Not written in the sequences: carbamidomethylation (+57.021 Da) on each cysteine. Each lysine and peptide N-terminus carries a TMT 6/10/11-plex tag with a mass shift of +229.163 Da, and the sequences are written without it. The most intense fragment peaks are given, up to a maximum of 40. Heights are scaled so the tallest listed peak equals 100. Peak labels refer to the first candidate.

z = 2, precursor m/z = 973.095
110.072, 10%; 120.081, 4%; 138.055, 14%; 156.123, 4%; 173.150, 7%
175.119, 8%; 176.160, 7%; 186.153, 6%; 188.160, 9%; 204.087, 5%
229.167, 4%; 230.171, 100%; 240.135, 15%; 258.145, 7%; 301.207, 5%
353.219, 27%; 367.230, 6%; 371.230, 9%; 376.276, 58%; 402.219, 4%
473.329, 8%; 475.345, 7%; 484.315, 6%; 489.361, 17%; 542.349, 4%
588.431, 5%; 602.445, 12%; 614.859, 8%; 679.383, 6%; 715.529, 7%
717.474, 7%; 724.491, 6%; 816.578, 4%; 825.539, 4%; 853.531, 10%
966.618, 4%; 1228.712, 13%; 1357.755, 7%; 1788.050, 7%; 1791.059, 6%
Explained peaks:
376.276  y1 +K
475.345  y2 +V
588.431  y3 +L
717.474  y4 +E
367.230  b1 +H
724.491  b2 +K
853.531  b3 +E
966.618  b4 +L
1228.712  b6 +FD
614.859  b6(2+)
1357.755  b7 +E
679.383  b7(2+)
825.539  a3
110.072  H immonium
120.081  F immonium
230.171  cleaved tag
Rank 1: HKELFDELVK
Probability: 0.99
Runners-up: none found
Modifications: only the fixed ones
Monoisotopic mass: 1944.1653 Da
Explained intensity: 56%
Bonds covered: 8 of 9
Protein: Adenosine kinase (Adk, P55264)
Location: 61-70
Observed mass: 1944.175 Da
Order not shown by the fragments: F5-D6

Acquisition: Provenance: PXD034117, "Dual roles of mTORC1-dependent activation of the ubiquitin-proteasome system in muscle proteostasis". Biological source: Mus musculus. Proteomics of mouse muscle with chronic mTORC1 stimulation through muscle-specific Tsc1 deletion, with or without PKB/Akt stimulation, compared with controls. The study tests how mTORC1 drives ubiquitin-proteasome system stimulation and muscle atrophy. Recorded for this sample: material: skeletal muscle. For digestion, trypsin was used. Mass spectrometer: Q Exactive HF.